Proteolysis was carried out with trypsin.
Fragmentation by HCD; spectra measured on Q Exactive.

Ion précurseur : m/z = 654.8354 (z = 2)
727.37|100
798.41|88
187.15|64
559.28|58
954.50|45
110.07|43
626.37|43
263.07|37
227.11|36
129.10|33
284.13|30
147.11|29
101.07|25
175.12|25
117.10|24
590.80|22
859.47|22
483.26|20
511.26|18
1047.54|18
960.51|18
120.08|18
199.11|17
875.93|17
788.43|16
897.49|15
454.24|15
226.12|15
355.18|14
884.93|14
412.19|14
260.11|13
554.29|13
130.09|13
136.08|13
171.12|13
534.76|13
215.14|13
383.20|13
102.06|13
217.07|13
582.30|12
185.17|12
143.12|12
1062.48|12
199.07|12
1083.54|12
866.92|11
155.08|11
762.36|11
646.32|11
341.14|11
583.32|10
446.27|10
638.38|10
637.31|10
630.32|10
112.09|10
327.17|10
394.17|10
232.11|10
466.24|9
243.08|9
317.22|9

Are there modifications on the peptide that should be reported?
No, none.

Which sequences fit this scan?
{"AGPEGVAPAPEGEK": "99%"}

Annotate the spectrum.
101.07: a2 | 102.06: immonium E | 129.10: y1-H2O | 130.09: y1-NH3 | 147.11: y1 | 226.12: b3 | 284.13: int GPE | 355.18: y7-H2O²⁺ | 383.20: int PEGV | 394.17: b5-H2O | 412.19: b5 | 483.26: a6 | 511.26: b6 | 559.28: y5 | 582.30: b7 | 590.80: y12²⁺ | 630.32: y6 | 646.32: precursor-NH3²⁺ | 727.37: y7 | 798.41: y8 | 897.49: y9 | 954.50: y10 | 1083.54: y11

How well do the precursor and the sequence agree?
Since the calculated m/z is 654.8251, the error works out to +15.7 ppm.

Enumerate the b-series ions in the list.
b3, b5, b6 and b7.

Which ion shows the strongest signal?
The ion observed at m/z 727.37 is y7. It represents the last 7 residues (PAPEGEK), charge 1+.